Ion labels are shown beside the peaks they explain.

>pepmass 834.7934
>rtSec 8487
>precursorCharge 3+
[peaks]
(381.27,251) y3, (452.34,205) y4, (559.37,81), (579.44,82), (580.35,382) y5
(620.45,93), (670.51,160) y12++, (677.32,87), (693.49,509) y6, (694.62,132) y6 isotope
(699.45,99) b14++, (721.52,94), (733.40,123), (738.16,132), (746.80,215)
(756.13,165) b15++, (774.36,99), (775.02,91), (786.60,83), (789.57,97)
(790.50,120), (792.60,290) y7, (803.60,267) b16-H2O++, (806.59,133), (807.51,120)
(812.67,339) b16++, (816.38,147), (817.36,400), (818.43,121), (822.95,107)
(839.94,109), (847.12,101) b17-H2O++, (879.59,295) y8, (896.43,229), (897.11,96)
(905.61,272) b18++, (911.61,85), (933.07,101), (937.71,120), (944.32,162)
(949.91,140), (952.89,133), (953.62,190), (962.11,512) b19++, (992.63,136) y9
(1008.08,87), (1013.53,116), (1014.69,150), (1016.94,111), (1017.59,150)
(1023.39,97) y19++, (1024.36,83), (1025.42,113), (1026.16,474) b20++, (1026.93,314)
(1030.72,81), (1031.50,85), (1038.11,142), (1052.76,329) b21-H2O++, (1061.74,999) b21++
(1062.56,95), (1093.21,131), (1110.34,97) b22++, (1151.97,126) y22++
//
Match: TVGSLPSHDGLVSM[+15.9949]LLSVLQAPVR[+10.0083] (secure, 98%)
Formula: C103[13C]6H186N26[15N]4O34S
Error: +1.3 ppm
Matched intensity: 53%
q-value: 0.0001
Source protein: Large ribosomal subunit protein uL10 (rplJ, A6QEJ1)
Residues: 125-148
Taxon: Staphylococcus aureus
Precursor neutral mass: 2501.358 Da

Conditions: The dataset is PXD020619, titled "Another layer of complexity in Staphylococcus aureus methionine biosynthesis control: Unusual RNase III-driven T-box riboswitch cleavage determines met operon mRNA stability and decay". Species: Staphylococcus aureus subsp. aureus str. Newman. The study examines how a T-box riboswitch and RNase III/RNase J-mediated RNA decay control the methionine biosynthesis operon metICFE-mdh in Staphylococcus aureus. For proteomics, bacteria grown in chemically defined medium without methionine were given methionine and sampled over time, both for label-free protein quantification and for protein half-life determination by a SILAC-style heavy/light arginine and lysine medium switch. Proteins were cut into peptides with trypsin. Fragmented using CID. MS2 resolution: low (0.5 m/z tolerance).